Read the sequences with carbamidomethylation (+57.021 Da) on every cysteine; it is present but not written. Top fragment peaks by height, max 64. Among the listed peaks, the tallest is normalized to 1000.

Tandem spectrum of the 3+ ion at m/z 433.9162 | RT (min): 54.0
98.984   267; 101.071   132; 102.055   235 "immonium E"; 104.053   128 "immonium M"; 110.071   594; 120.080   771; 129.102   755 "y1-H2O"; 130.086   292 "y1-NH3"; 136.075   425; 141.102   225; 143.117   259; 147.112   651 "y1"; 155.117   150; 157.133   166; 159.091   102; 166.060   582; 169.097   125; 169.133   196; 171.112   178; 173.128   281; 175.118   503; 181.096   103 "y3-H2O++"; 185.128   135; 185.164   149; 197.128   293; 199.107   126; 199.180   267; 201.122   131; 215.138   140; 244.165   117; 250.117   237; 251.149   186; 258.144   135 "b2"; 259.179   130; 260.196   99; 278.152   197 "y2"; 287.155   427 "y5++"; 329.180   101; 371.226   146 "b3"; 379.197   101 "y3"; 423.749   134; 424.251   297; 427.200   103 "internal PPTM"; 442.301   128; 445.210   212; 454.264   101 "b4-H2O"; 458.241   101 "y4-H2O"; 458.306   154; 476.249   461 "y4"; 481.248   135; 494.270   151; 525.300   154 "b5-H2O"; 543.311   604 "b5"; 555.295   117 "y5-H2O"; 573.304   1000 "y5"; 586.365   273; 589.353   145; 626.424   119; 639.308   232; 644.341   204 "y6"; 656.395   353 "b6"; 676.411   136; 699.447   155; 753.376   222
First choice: KEITALAPPTMK
Estimated probability: 99%
Precursor mass error: -0.0 ppm
Matched intensity: 40%
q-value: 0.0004
Observed mass: 1298.727 Da
Cleavage: one end was not made by the enzyme
Order taken from the database: K1-E2, T4-A5

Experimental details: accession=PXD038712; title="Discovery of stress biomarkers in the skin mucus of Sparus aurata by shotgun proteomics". Material from Sparus aurata was analysed. Sample conditions: material: skin mucus; treatment: repeated net-handling. Digestion of the proteins employed trypsin. Analysis was carried out on Q Exactive.